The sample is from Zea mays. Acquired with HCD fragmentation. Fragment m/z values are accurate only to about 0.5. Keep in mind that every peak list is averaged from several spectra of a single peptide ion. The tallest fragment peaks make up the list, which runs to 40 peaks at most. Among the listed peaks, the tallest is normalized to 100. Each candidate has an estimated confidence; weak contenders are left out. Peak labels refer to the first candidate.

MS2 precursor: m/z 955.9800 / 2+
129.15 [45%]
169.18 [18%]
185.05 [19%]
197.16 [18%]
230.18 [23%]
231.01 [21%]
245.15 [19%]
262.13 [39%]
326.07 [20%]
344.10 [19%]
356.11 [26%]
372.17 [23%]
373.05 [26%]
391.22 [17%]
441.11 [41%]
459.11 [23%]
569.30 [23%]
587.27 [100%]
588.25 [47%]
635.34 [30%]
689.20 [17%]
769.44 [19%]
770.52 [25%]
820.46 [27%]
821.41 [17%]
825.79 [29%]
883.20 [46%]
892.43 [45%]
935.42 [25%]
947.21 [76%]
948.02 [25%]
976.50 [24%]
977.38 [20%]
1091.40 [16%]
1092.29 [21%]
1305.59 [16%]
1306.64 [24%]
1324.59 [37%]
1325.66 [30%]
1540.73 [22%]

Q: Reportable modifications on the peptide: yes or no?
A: Yes, list carbamidomethylation on C10.

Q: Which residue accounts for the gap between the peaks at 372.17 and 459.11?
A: Difference 86.94, in line with serine (S) (residue mass 87.03).

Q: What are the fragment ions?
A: 262.13 = y2+ | 391.22 = y3+ | 587.27 = y5+ | 976.50 = y8+ | 1091.40 = y9+ | 1305.59 = y11+ | 770.52 = y13++ | 892.43 = y16++ | 372.17 = b4+ | 459.11 = b5+ | 820.46 = b8+ | 935.42 = b9+ | 1324.59 = b12+ | 129.15 = y1-H2O+ | 373.05 = y3-H2O+ | 569.30 = y5-H2O+ | 169.18 = b2-NH3+ | 441.11 = b5-H2O+ | 689.20 = b7-H2O+ | 1306.64 = b12-H2O+ | 245.15 = a3+ | 344.10 = a4+ | 883.20 = b16++ or y16-H2O++ | 947.21 = precursor-H2O++ | 588.25 = y5+ iso1 | 821.41 = b8+ iso1 | 1325.66 = b12+ iso1

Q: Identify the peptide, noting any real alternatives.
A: KGSVSFTIDC[Carbamidomethyl]TKPVEDK (0.99)

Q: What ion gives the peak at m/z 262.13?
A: You are looking at y2+ at m/z 262.13, which corresponds to the last 2 residues (DK), charge 1+.

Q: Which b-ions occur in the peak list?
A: b4, b5, b8, b9 and b12.

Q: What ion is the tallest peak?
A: What appears at m/z 587.27 is y5+, namely the last 5 residues (PVEDK), charge 1+.